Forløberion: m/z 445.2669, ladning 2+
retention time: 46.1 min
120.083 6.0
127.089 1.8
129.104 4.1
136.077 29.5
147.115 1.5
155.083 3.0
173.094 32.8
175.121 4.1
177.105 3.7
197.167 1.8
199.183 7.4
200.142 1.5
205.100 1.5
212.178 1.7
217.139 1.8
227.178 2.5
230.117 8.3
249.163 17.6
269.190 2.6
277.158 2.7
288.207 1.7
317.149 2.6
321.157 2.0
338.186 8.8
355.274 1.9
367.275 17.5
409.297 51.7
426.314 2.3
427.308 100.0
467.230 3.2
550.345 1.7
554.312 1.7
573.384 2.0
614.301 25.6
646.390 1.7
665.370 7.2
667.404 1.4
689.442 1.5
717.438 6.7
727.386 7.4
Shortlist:
- KLLAFSGPG, probability 99%
Chemical formula: C42H68N10O11
Calculated mass: 888.5069 Da
Share of listed intensity explained: 17%
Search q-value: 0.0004
Observed mass: 888.519 Da
Termini: one end was not made by the enzyme
Order not fixed by the main ion series: K1-L3, P8-G9
Ions assigned:
120.083 6.0 <imm(F)>
127.089 1.8 <?>
129.104 4.1 <?>
136.077 29.5 <?>
147.115 1.5 <?>
155.083 3.0 <y2-H2O>
173.094 32.8 <y2>
175.121 4.1 <?>
177.105 3.7 <?>
197.167 1.8 <?>
199.183 7.4 <?>
200.142 1.5 <?>
205.100 1.5 <?>
212.178 1.7 <?>
217.139 1.8 <?>
227.178 2.5 <?>
230.117 8.3 <y3>
249.163 17.6 <?>
269.190 2.6 <?>
277.158 2.7 <?>
288.207 1.7 <?>
317.149 2.6 <y4>
321.157 2.0 <?>
338.186 8.8 <?>
355.274 1.9 <b3>
367.275 17.5 <?>
409.297 51.7 <?>
426.314 2.3 <b4>
427.308 100.0 <?>
467.230 3.2 <?>
550.345 1.7 <?>
554.312 1.7 <?>
573.384 2.0 <b5>
614.301 25.6 <?>
646.390 1.7 <?>
665.370 7.2 <?>
667.404 1.4 <?>
689.442 1.5 <a7>
717.438 6.7 <b7>
727.386 7.4 <?>

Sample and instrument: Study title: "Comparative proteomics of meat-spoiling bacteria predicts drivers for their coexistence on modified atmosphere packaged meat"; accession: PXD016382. Sample conditions: material: bacterial cells; medium: meat simulation medium; time: exponential growth phase. Protease used: trypsin. The mass spectrometer used was Q Exactive HF-X, with HCD as the fragmentation method.